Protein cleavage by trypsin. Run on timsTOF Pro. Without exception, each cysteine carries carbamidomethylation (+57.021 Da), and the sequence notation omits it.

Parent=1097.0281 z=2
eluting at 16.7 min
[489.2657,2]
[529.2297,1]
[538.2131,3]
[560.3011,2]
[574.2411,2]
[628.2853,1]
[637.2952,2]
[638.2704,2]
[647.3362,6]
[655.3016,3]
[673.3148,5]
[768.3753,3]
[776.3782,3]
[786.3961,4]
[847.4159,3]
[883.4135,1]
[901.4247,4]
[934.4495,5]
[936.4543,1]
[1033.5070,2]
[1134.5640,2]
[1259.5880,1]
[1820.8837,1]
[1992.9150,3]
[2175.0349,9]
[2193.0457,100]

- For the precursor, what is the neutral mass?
  2192.042 Da, from (m/z − 1.00728) × 2.

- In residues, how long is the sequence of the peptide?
  22 residues.

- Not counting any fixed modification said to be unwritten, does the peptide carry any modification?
  No, there is none to report.

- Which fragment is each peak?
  [(2193.0457, "parent"), (647.3362, "y6"), (673.3148, "b7"), (934.4495, "y9"), (786.3961, "b8"), (901.4247, "b9"), (655.3016, "b7-18"), (1992.9150, "y20"), (768.3753, "b8-18"), (847.4159, "y8"), (776.3782, "y7"), (1134.5640, "y11"), (574.2411, "b6"), (489.2657, "y4"), (560.3011, "y5"), (1033.5070, "y10"), (883.4135, "b9-18"), (1820.8837, "y18")]

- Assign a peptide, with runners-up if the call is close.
  SLGDNSVLDGTTVSAESADLNK, 0.99

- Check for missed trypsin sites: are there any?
  None.

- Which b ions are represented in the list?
  b6, b7, b8 and b9.

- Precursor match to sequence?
  Against the calculated m/z of 1097.0295, the error is -1.3 ppm.